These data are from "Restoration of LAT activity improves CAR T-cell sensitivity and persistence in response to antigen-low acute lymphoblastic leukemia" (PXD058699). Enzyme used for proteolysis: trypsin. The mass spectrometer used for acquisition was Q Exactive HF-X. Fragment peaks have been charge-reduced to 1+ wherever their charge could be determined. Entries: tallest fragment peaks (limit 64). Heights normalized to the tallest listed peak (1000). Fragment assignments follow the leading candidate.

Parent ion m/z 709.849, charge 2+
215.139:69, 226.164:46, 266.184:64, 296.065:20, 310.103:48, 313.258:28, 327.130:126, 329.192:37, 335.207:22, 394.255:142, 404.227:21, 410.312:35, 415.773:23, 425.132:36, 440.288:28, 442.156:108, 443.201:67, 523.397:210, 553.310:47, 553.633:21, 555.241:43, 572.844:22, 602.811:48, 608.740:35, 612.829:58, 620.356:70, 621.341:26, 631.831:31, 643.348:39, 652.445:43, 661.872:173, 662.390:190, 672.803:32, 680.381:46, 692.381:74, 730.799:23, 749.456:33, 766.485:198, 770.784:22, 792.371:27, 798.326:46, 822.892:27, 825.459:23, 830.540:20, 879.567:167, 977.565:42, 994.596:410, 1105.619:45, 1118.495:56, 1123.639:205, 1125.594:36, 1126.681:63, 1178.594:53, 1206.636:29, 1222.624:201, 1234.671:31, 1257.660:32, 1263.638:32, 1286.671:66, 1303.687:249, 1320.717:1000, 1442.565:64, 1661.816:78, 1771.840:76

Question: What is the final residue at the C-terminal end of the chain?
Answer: It is arginine (R).

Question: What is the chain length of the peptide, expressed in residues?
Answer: Length: 11 residues.

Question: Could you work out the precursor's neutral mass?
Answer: Take the m/z, subtract 1.00728, multiply what remains by 2, and you get 1417.683 Da.

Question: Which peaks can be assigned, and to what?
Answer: 313.26 y2 +K[Label:2H(4)]R[Label:13C(6)], 523.40 y4 +PI, 652.45 y5 +E, 766.49 y6 +N, 879.57 y7 +L, 440.29 y7^2, 994.60 y8 +D, 1123.64 y9 +E, 296.07 b2 +S[Phospho]Q, 749.46 y6-17, 977.57 y8-17, 1105.62 y9-18, 1234.67 y10-17, 327.13 b3-98, 442.16 b4-98, 555.24 b5-98, 798.33 b7-98

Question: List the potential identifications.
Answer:
* S[Phospho]QEDLNEPIK[Label:2H(4)]R[Label:13C(6)] - confident, 99%

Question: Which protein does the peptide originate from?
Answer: CLIP-associating protein 1 (CLASP1, Q7Z460), residues 1196 to 1206.

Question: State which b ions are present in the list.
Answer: b2.

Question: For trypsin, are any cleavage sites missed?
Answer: No missed sites.

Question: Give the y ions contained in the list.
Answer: y2, y4, y5, y6, y7, y8 and y9.